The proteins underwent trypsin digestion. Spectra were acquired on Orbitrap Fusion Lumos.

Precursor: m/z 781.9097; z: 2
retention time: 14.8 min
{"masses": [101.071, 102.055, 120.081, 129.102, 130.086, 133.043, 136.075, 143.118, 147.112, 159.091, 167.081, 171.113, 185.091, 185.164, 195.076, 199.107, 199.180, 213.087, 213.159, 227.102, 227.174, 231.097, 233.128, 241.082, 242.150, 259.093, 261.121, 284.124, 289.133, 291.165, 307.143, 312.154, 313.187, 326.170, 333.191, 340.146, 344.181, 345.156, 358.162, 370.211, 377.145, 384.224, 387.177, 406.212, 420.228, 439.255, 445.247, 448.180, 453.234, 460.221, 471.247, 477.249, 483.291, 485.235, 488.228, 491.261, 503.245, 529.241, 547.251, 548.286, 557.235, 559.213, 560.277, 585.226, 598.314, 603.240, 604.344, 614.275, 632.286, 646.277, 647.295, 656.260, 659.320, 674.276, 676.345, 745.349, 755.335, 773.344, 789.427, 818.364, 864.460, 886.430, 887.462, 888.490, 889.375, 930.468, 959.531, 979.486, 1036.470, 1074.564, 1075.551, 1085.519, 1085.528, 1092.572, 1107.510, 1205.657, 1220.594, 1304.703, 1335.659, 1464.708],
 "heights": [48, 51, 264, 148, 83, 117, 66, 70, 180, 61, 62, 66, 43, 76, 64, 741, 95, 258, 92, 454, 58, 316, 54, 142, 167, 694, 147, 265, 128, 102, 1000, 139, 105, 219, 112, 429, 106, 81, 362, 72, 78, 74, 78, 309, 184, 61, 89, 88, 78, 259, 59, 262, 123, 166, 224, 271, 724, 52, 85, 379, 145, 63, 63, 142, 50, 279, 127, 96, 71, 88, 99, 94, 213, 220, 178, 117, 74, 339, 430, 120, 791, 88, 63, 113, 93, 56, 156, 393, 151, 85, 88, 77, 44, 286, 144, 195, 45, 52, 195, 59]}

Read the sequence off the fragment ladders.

Converting the precursor at m/z 781.9097 (2+) to neutral mass gives 1561.805 Da.

y ladder as read from the C-terminus, with water plus a proton (19.018) as the base:
y1 147.112: +128.094 = K
y2 333.191: +186.079 = W
y3 420.228: +87.037 = S
y4 491.261: +71.033 = A
y5 604.344: +113.083 = L/I
y7 864.460: +260.116 = tentatively L/I + M(+15.99), or P + Y, order unknown
y8 979.486: +115.026 = D
y9 1092.572: +113.086 = L/I
y10 1205.657: +113.085 = L/I
Beyond the last y ion, up to the whole peptide (MH+): 357.16 = a gap of unknown composition

Reading from the N-terminal end, the b series starts at a proton (1.007):
b2 259.093: +258.086 = maybe E + E
b3 358.162: +99.069 = V
b4 471.247: +113.085 = L/I

Result: [gap 258.086]VLLD[gap 260.116]LASWK, incomplete where a mass is shown. Mass does not tell L from I, so L stands for either.

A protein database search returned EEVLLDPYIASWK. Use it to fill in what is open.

- EE: calculated 258.085, observed 258.086
- PY: calculated 260.116, observed 260.116
Calculated mass 1561.803 Da; observed 1561.805 Da.

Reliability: confident
Fragment annotation:
864.46 y7
259.09 b2
340.15 b3-H2O
979.49 y8
358.16 b3
231.10 a2
1092.57 y9
491.26 y4
326.17 internal-LDP
1205.66 y10
420.23 y3
147.11 y1
129.10 y1-H2O
241.08 b2-H2O
604.34 y5
333.19 y2
445.25 internal-PYIA
1075.55 y9-NH3
1074.56 y9-H2O
130.09 y1-NH3
345.16 internal-ASW
453.23 b4-H2O
136.08 imm. Y
159.09 imm. W
439.26 internal-LLDP
471.25 b4
102.06 a1